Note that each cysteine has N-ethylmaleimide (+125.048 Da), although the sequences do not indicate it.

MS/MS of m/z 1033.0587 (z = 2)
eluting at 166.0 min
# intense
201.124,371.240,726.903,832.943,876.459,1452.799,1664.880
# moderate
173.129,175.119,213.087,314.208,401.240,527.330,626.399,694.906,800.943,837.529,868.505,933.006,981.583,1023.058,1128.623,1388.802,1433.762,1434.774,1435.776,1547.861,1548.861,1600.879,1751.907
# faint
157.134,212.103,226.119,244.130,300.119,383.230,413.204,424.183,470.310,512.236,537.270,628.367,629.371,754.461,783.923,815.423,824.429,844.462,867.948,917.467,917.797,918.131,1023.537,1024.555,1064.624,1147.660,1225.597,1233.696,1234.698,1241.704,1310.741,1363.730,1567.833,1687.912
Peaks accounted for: {"175.12": "y1", "371.24": "y3", "470.31": "y4", "527.33": "y5", "626.40": "y6", "754.46": "y7", "868.51": "y8", "981.58": "y9", "1128.62": "y10", "1241.70": "y11", "1452.80": "y13", "726.90": "y13^2", "1567.83": "y14", "1664.88": "y15", "832.94": "y15^2", "1751.91": "y16", "876.46": "y16^2", "933.01": "y17^2", "201.12": "b2", "314.21": "b3", "401.24": "b4", "1064.62": "y10-CH4SO", "1388.80": "y13-CH4SO", "1435.78": "y13-NH3", "694.91": "y13-CH4SO^2", "1600.88": "y15-CH4SO", "800.94": "y15-CH4SO^2", "1687.91": "y16-CH4SO", "844.46": "y16-CH4SO^2", "867.95": "y16-NH3^2", "383.23": "b4-H2O", "173.13": "a2", "1024.56": "parent-NH3^2", "212.10": "internal PN", "213.09": "internal PD", "300.12": "internal SPD", "413.20": "internal ISPD", "424.18": "internal PDPN", "537.27": "internal PDPNL"}
Putative IDs: {"TVISPDPNLM[Oxidation]INQVGVPVR": "confident, 99%"}
Modifications: oxidation on M10; Chemical formula: C90H153N25O28S; Monoisotopic mass: 2064.1038 Da; Precursor error: -0.4 ppm; Share of listed intensity explained: 83%; Cleavages seen: 15 of 18; Neutral mass: 2064.103 Da

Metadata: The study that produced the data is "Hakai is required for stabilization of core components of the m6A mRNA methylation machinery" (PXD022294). The sample was prepared from Drosophila melanogaster. Sample conditions: strain: S2R+; material: cells; genotype: control knockdown (lacZ dsRNA). Digestion enzyme: trypsin. Setup: Q Exactive Plus, HCD.